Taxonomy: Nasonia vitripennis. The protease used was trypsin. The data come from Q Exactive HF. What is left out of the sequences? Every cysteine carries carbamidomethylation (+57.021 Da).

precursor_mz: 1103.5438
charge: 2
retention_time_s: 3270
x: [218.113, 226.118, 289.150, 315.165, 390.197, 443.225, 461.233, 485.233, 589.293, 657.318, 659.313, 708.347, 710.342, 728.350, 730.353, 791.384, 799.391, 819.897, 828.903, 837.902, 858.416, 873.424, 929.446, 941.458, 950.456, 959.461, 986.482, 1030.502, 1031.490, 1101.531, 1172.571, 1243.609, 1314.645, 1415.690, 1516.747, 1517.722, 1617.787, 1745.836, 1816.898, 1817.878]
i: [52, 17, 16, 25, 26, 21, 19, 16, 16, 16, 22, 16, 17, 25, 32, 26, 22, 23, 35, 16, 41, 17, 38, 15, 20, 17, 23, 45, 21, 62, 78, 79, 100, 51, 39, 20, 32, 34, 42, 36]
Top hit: MREELAQATAAAATTTGAATAAQ - 0.98
Modifications: none; Molecular formula: C89H152N28O35S; Mass error: +1.6 ppm; Share of listed intensity explained: 82%; Bonds covered: 17 of 22; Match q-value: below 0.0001; Protein: 60S ribosomal protein L3 (A0A7M7HF12)
Interpreted peaks: 218.113 y2 | 289.150 y3 | 390.197 y4 | 461.233 y5 | 589.293 y7 | 791.384 y9 | 659.313 b5 | 730.353 b6 | 858.416 b7 | 929.446 b8 | 1030.502 b9 | 1101.531 b10 | 1172.571 b11 | 1243.609 b12 | 1314.645 b13 | 1415.690 b14 | 708.347 b14++ | 1516.747 b15 | 1617.787 b16 | 837.902 b17++ | 1745.836 b18 | 873.424 b18++ | 1816.898 b19 | 959.461 b20++ | 443.225 y5-H2O | 828.903 b17-H2O++ | 950.456 b20-H2O++ | 986.482 b21-NH3++ | 315.165 int ATAA